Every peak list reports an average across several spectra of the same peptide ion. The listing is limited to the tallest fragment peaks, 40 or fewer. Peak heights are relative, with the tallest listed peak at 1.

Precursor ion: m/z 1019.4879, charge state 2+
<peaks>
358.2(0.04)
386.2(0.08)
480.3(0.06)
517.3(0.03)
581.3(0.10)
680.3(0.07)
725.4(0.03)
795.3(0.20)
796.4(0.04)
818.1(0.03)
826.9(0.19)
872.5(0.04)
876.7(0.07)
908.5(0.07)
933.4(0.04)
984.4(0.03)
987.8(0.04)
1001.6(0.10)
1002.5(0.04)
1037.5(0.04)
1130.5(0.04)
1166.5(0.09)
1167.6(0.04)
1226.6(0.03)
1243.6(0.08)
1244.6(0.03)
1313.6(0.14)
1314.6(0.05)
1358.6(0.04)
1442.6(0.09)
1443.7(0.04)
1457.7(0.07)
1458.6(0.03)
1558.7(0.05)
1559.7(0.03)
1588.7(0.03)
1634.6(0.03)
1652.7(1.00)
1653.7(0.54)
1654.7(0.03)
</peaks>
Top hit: TANVPIEFEEIDVTGM[+15.9949]EK [0.99]
Modified residues: oxidation on M16
Chemical formula: C88H140N20O33S
Theoretical neutral mass: 2036.9612 Da
Share of listed intensity explained: 94%
Backbone bonds with an ion: 11 of 17
Protein match: Isocitrate dehydrogenase [NAD] subunit 1, mitochondrial (idh1, O13696)
Protein positions: 45-62
Taxon: Schizosaccharomyces pombe
Order not fixed by the main ion series: T1-A2, N3-V4, P5-I6, G15-K18
Fragment assignments: 358.2: a4, 386.2: b4, 480.3: y4, 581.3: y5, 680.3: y6, 725.4: b7, 795.3: y7, 796.4: y7 isotope, 826.9: y14^2+, 872.5: b8, 908.5: y8, 933.4: y16^2+, 984.4: b9-17, 1001.6: b9, 1002.5: b9 isotope, 1037.5: y9, 1130.5: b10, 1166.5: y10, 1167.6: y10 isotope, 1226.6: b11-17, 1243.6: b11, 1244.6: b11 isotope, 1313.6: y11, 1314.6: y11 isotope, 1358.6: b12, 1442.6: y12, 1443.7: y12 isotope, 1457.7: b13, 1458.6: b13 isotope, 1558.7: b14, 1559.7: b14 isotope, 1652.7: y14, 1653.7: y14 isotope

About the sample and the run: The material is from Schizosaccharomyces pombe. Fragmentation method: CID. Fragments were measured at unit resolution, so match them within 0.5 m/z.